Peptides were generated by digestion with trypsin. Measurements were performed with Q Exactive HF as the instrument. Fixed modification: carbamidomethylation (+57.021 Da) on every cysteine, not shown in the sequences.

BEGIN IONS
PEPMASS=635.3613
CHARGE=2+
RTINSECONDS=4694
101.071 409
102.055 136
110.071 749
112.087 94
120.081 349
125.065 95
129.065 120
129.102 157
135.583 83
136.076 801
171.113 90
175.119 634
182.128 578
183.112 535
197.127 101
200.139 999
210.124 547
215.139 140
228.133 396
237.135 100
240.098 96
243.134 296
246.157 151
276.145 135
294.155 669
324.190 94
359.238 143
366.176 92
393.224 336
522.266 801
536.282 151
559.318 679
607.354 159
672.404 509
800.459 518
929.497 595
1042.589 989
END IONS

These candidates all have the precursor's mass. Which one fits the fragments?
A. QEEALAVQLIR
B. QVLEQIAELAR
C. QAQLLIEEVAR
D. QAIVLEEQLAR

Option B.

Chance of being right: 99%
Peak labels: 175.12 y(1), 246.16 y(2), 359.24 y(3), 559.32 y(5), 672.40 y(6), 800.46 y(7), 929.50 y(8), 1042.59 y(9), 228.13 b(2), 210.12 b(2)-H2O, 324.19 b(3)-NH3, 101.07 a(1), 200.14 a(2), 215.14 int(LE-CO), 243.13 int(LE), 102.06 imm. E, 112.09 imm. R-NH3